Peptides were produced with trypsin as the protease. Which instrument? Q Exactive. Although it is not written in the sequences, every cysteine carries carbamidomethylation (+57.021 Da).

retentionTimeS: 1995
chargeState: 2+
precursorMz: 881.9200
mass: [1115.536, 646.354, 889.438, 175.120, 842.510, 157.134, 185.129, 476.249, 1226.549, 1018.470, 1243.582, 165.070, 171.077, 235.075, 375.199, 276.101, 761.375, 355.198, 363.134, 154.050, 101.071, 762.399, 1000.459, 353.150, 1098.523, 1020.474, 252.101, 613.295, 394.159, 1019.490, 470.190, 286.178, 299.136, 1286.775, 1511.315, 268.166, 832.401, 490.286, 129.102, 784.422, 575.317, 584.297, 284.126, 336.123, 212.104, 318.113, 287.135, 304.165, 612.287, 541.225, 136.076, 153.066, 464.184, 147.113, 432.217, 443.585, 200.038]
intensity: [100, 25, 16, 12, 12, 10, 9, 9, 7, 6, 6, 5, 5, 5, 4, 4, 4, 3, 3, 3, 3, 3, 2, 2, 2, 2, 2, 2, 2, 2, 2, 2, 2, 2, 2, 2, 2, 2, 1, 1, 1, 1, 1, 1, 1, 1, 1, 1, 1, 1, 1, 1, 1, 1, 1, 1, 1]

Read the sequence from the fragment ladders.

For the precursor at m/z 881.9200 in charge state 2+, the neutral mass is 1761.825 Da.

The y series goes from the C-terminus, and its starting value is water plus a proton (19.018):
y1 175.120: +156.102 = R
y2 304.165: +129.045 = E
y3 375.199: +71.034 = A
y4 476.249: +101.050 = T
y5 575.317: +99.068 = V
y6 646.354: +71.037 = A
y7 761.375: +115.021 = D
y ion 889.438: +128.063 = a gap that fits Q, or A + G (order open)
y ion 1018.470: +129.032 = E
y ion 1115.536: +97.066 = P
y ion 1243.582: +128.046 = Q
Beyond the last y ion, up to the whole peptide (MH+): 519.25 = residues left unassigned

From a start of one proton (1.007), the b ions read from the N-terminal end:
b2 185.129: +184.122 = a gap that fits A + L/I (order open)
b3 286.178: +101.049 = T

Given the precursor mass, the b ion at 286.178 and the y ion at 1243.582 break bonds that are 234.08 apart: a gap that fits M(+15.99) + S (order open)

Together the steps give <gap 184.122>T<gap 234.08>QPE<gap 128.063>DAVTAER, with each open stretch written as its mass.

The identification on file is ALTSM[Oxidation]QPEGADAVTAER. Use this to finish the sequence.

The gap of 184.122 is AL, calculated 184.121.
The gap of 234.08 is SM[Oxidation], calculated 234.067.
The gap of 128.063 is GA, calculated 128.059.
The whole peptide comes to 1761.820 Da, against 1761.825 measured.

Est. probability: 99%
Assigned peaks:
175.120 → y1
304.165 → y2
375.199 → y3
476.249 → y4
575.317 → y5
646.354 → y6
761.375 → y7
889.438 → y9
1018.470 → y10
1115.536 → y11
1243.582 → y12
185.129 → b2
286.178 → b3
287.135 → y2-17
1000.459 → y10-18
1098.523 → y11-17
613.295 → y12-18(2+)
268.166 → b3-18
355.198 → b4-18
157.134 → a2
235.075 → int SM[Oxidation]
276.101 → int M[Oxidation]Q
284.126 → int PEG
318.113 → int TSM[Oxidation]-18
336.123 → int TSM[Oxidation]
363.134 → int SM[Oxidation]Q
464.184 → int TSM[Oxidation]Q
470.190 → int PEGAD
541.225 → int PEGADA
101.071 → immonium Q